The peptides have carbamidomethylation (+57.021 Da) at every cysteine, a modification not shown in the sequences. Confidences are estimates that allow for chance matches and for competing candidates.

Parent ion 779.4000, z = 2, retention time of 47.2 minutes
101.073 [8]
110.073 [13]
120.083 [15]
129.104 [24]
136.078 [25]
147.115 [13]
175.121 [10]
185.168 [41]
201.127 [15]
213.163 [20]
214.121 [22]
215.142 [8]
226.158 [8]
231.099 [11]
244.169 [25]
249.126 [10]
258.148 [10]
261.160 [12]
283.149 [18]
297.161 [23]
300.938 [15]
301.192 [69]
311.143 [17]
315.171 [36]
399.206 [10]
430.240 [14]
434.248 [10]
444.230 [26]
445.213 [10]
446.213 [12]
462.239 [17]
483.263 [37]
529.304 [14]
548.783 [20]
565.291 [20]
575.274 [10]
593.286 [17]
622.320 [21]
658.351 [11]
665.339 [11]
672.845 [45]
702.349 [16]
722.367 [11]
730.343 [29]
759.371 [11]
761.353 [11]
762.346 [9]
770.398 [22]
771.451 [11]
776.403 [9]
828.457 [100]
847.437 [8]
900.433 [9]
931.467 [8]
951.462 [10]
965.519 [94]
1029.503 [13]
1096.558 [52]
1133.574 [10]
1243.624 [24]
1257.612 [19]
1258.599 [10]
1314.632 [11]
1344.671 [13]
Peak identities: y1 147.115, y2 244.169, y3 301.192, y4 430.240, y5 529.304, y6 658.351, y8 828.457, y9 965.519, y9++ 483.263, y10 1096.558, y10++ 548.783, y11 1243.624, y11++ 622.320, y12 1344.671, y12++ 672.845, b3 214.121, b4 315.171, b5 462.239, b6 593.286, b7 730.343, b10 1029.503, b12 1257.612, b13 1314.632, y1-H2O 129.104, y2-H2O 226.158, b4-H2O 297.161, b5-H2O 444.230, b6-H2O 575.274, a5 434.248, a6 565.291, a7 702.349, prec-H2O++ 770.398, int(VT) 201.127, int(TF) 249.126, int(GVT) 258.148, imm. H 110.073, imm. F 120.083
Sequences that fit:
- GGVTFMHGLEVEGPK [0.99]
Molecular formula: C69H108N18O21S
Calculated mass: 1556.7657 Da
Share of listed intensity explained: 73%
Backbone bonds with an ion: 11 of 14
Neutral mass: 1556.785 Da

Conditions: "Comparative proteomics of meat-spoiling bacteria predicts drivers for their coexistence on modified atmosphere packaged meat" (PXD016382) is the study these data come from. Recorded for this sample: material: bacterial cells; medium: meat simulation medium; time: exponential growth phase. The enzyme used for digestion was trypsin. Instrument used: Q Exactive HF-X. Fragmentation used: HCD.